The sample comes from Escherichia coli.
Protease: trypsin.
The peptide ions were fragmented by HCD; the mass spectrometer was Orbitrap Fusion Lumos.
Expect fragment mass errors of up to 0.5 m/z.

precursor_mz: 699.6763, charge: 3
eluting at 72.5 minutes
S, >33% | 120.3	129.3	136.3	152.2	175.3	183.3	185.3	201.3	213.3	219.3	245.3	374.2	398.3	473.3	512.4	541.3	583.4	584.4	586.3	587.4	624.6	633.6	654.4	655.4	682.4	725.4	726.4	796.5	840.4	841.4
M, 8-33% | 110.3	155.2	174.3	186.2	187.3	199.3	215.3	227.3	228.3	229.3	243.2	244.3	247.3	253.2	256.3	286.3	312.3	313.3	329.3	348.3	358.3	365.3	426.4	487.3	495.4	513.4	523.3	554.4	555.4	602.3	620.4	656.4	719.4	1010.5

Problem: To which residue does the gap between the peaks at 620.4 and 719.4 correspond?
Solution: The residue mass of valine (V) is 99.1, which matches the gap of 99.0.

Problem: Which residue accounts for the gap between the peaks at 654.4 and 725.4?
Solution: Peak-to-peak difference 71.0; matches alanine (A), residue mass 71.0.

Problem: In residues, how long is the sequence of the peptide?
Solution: 19 residues in total.

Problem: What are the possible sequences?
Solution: FVDEEVLPGTGLDAAAFW[Trp->Kynurenin]R (confidence 0.90)

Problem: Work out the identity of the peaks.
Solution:
175.3	y1
365.3	y2
183.3	y2++
512.4	y3
583.4	y4
654.4	y5
725.4	y6
840.4	y7
1010.5	y9
633.6	y12++
247.3	b2
620.4	b5
719.4	b6
229.3	b2-H2O
473.3	b4-H2O
602.3	b5-H2O
120.3	F immonium
655.4	y5 13C
726.4	y6 13C
841.4	y7 13C

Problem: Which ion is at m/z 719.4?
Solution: The peak at m/z 719.4 is assigned to b6, which represents the first 6 residues (FVDEEV), charge 1+.

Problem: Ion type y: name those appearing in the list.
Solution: y1, y2, y3, y4, y5, y6, y7, y9 and y12.